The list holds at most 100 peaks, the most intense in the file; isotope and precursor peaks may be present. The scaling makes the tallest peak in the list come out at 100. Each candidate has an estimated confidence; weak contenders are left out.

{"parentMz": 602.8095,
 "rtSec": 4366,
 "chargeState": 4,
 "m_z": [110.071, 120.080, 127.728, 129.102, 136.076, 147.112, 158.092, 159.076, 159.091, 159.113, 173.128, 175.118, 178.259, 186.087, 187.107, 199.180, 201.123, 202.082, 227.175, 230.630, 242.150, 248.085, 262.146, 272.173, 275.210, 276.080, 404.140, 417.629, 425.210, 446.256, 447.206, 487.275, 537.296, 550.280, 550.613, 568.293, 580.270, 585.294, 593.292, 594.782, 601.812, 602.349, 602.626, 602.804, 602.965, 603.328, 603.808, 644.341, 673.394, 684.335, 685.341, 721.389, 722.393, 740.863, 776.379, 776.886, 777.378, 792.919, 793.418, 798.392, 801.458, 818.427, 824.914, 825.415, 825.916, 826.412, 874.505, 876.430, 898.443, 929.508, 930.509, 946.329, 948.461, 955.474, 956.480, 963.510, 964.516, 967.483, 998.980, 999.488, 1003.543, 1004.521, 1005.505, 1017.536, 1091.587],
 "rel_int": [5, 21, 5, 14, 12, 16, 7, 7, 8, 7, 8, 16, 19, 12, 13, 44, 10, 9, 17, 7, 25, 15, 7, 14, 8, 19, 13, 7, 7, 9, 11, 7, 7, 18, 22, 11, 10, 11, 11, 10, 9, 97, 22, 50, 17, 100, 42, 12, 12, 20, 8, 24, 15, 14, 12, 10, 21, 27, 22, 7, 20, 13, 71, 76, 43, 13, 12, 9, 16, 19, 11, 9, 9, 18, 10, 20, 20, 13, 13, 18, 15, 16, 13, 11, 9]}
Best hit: LLNASNFPAITVHGHM(ox)KQEER
Confidence in the match: high
Alternatives: n/a
Modified residues: oxidation on M16; Elemental formula: C104H166N32O32S; Precursor mass error: +0.9 ppm; Backbone bonds with an ion: 9 of 20; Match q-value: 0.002; Neutral mass: 2407.209 Da; Residues the ladder does not order: N3-A4, T11-E20
Identified fragments: 110.071 Imm-H, 120.080 Imm-F, 158.092 y1-NH3, 175.118 y1, 199.180 a2, 227.175 b2, 550.280 y14 3+, 550.613 y14 3+ isotope, 602.804 prec 4+, 684.335 y11 2+, 740.863 y12 2+, 776.379 y13 2+, 776.886 y13 2+ isotope, 792.919 y14-CH4SO 2+, 793.418 y14-CH4SO 2+ isotope, 824.914 y14 2+, 825.415 y14 2+ isotope, 825.916 y14 2+ 2nd isotope, 826.412 y14 2+ 3rd isotope, 898.443 y15 2+, 955.474 y16 2+, 998.980 y17 2+, 999.488 y17 2+ isotope

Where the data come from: Conditions of this sample: organism: Saccharomyces cerevisiae. The enzyme used for digestion was trypsin. The data were collected using HCD fragmentation.